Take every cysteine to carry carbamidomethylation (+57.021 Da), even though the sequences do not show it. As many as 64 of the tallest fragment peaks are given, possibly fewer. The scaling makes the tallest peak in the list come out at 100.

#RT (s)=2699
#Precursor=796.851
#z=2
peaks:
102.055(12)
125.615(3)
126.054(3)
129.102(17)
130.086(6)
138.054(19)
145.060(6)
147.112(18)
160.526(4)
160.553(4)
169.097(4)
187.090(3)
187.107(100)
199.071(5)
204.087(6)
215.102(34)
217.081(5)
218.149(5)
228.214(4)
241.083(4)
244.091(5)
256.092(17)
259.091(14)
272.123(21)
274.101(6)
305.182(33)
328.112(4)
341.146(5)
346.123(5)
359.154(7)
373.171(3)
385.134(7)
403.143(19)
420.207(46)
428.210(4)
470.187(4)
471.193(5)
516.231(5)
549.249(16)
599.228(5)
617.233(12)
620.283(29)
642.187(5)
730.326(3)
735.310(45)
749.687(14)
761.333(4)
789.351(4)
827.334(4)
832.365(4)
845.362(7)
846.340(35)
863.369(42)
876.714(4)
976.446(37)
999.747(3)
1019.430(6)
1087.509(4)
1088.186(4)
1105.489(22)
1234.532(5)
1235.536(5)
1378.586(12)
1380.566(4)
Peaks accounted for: Imm-E at 102.055 | y1-18 at 129.102 | y1-17 at 130.086 | int GS at 145.060 | y1 at 147.112 | a2 at 187.107 | int SE-18 at 199.071 | b2 at 215.102 | int SE at 217.081 | y2 at 218.149 | int EE-18 at 241.083 | int QD at 244.091 | int GSE-18 at 256.092 | int EE at 259.091 | b3 at 272.123 | int GSE at 274.101 | y3 at 305.182 | int SEE-18 at 328.112 | b4-18 at 341.146 | int SEE at 346.123 | b4 at 359.154 | int VGSE at 373.171 | int GSEE at 403.143 | y4 at 420.207 | int IQDA at 428.210 | b5-18 at 470.187 | y5 at 549.249 | b6-18 at 599.228 | b6 at 617.233 | y6 at 620.283 | b7 at 730.326 | y7 at 735.310 | y8-18 at 845.362 | y8-17 at 846.340 | y8 at 863.369 | y9 at 976.446 | y10 at 1105.489 | y11 at 1234.532 | y11 isotope at 1235.536 | y13 at 1378.586
Top candidate: DVGSEEIQDAEN(+0.98)SAK 99%
Mods: deamidation on N12
Chemical formula: C63H101N17O31
Share of listed intensity explained: 84%
Organism: Homo sapiens
Neutral mass: 1591.687 Da
Order not shown by the fragments: D1-V2

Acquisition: Taxonomy: Homo sapiens. Recorded for this sample: material: ejaculated spermatozoa. Protease: trypsin. The spectra were recorded with HCD fragmentation.